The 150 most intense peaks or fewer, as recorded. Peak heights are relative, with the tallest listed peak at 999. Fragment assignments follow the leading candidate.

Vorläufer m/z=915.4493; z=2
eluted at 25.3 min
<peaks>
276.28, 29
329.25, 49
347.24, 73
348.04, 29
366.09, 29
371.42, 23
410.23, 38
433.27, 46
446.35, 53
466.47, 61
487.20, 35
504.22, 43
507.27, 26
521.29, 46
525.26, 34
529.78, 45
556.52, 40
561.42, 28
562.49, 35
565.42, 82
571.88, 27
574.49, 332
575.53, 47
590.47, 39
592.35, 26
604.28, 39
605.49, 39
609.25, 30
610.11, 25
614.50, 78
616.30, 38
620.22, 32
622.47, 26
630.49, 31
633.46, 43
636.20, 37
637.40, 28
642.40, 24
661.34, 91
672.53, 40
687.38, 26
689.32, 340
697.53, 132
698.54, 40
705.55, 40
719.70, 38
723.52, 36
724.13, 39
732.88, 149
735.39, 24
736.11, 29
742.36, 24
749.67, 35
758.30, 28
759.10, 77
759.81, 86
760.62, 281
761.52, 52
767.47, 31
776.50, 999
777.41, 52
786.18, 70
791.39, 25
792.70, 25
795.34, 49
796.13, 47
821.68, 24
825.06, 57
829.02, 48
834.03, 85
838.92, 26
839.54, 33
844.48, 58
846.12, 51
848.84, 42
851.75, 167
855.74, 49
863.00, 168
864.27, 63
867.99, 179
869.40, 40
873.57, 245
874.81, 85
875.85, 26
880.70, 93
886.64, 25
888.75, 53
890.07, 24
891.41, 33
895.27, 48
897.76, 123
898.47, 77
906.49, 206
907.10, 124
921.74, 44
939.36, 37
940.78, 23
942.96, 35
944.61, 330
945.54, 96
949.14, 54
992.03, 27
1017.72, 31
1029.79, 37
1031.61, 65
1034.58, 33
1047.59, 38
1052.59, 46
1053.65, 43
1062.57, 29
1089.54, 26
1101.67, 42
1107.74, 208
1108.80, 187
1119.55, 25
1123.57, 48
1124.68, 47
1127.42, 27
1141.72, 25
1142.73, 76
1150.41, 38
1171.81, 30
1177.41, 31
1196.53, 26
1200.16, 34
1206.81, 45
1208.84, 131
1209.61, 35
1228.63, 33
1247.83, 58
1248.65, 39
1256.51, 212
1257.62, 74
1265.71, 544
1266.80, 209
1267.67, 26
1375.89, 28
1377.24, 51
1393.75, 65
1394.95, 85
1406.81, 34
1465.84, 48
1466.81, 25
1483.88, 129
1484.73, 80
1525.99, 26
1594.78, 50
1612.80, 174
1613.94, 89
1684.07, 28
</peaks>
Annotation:
ion	m/z
y15++	776.50
y12	1265.71
y6	689.32
y5	574.49
y9	944.61
y7	760.62
y8	873.57
b12	1256.51
y12 isotope	1266.80
y10	1107.74
precursor-H2O++	906.49
b15	1612.80
y14++	732.88
y13++	697.53
y11	1208.84
b14	1483.88
y9 isotope	945.54
b15 isotope	1613.94
y16++	834.03
b5	565.42
b14 isotope	1484.73
b12 isotope	1257.62
y3	347.24
y13	1393.75
y4	446.35
y7 isotope	761.52
b15-H2O	1594.78
y3-H2O	329.25
b14-H2O	1465.84
b11-H2O	1123.57
y5 isotope	575.53
b10-H2O	1052.59
b8-NH3	869.40
b6-H2O	604.28
b9-H2O	939.36
b3	366.09
b11	1141.72
Best candidate: YDSAQGTYALADKVEAK, probability 99%
Modifications: none
Molecular formula: C80H124N20O29
Monoisotopic mass: 1828.8843 Da
Error: -0.1 ppm
Explained intensity: 53%
Taxon: Eubacterium limosum

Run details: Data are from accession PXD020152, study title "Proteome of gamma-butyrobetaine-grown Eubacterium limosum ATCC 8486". Sampled organism(s): Eubacterium limosum. Experimental condition: strain: ATCC 8486; genome: CP019962.1; material: cells; treatment: gamma-butyrobetaine as growth substrate; dose: 50 mM; medium: defined anaerobic low salt medium. The digestion used trypsin. Data acquired on Orbitrap Fusion. MS2 resolution: low (0.5 m/z tolerance).